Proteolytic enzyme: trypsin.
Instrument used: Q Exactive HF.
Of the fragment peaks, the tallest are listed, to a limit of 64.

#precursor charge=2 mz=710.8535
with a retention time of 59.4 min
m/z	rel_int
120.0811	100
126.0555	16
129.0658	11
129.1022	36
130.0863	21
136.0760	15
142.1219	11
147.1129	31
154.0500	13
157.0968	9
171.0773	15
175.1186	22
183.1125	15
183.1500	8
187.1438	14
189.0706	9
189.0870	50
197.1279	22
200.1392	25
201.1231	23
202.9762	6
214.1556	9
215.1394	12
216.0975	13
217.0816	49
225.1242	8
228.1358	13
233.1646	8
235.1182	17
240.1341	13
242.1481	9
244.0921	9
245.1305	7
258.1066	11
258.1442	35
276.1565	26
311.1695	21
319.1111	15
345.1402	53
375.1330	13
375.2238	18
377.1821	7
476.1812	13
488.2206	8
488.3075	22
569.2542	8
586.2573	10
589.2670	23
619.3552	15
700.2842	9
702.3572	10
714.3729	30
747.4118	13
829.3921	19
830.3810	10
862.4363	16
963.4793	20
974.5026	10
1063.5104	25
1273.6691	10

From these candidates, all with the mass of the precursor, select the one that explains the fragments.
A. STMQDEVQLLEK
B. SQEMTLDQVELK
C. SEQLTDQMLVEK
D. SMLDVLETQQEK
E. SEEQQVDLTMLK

(C)
b and y ions matched in the spectrum: 3 for A, 5 for B, 10 for C, 3 for D and 2 for E.

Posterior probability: 0.99
Interpreted peaks:
y1-H2O: 129.1022
y1-NH3: 130.0863
y1: 147.1129
a2: 189.0870
b2: 217.0816
y2-H2O: 258.1442
y2: 276.1565
b3: 345.1402
internal DQM: 375.1330
y3: 375.2238
internal TDQM: 476.1812
internal DQML: 488.2206
y4: 488.3075
y5: 619.3552
y6: 747.4118
y7: 862.4363
y8: 963.4793